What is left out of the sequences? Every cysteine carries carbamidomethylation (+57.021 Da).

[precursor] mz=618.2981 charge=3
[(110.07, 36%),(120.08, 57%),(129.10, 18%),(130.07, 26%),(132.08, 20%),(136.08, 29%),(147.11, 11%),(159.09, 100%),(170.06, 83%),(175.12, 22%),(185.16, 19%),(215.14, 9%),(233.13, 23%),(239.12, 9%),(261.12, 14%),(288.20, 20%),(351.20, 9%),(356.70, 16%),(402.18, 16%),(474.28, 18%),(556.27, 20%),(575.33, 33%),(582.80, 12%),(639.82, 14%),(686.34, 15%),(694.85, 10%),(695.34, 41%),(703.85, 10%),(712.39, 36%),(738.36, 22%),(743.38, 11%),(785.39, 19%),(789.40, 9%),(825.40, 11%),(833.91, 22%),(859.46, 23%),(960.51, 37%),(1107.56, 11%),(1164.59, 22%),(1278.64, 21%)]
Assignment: WPYQNGFTFHTWLR (90%)
Modified residues: none
Monoisotopic mass: 1851.8845 Da
Error: -6.5 ppm
Cleavages seen: 13 of 13
Explained peaks: 159.09: immonium W | 120.08: immonium F | 695.34: y11-NH3++ | 960.51: y7+ | 712.39: y5+ | 110.07: immonium H | 575.33: y4+ | 136.08: immonium Y | 859.46: y6+ | 233.13: int PY-CO | 1164.59: y9+ | 833.91: y13++ | 175.12: y1+ | 1278.64: y10+ | 288.20: y2+ | 556.27: y13+++ | 785.39: y12++ | 474.28: y3+ | 356.70: y5++ | 261.12: int PY | 639.82: y10++ | 582.80: y9++ | 825.40: y13-NH3++ | 1107.56: y8+ | 703.85: y11++ | 694.85: y11-H2O++

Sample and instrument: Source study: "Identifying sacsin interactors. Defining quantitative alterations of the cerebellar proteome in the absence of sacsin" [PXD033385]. Organisms in this study: Homo sapiens and Mus musculus. Sample details: strain: C57BL/6; material: cerebellum; genotype: Sacs knockout; extract: whole tissue lysate (8 M urea); method: Orbitrap Exploris 480. Proteolytic enzyme: trypsin. Peptides were fragmented with HCD.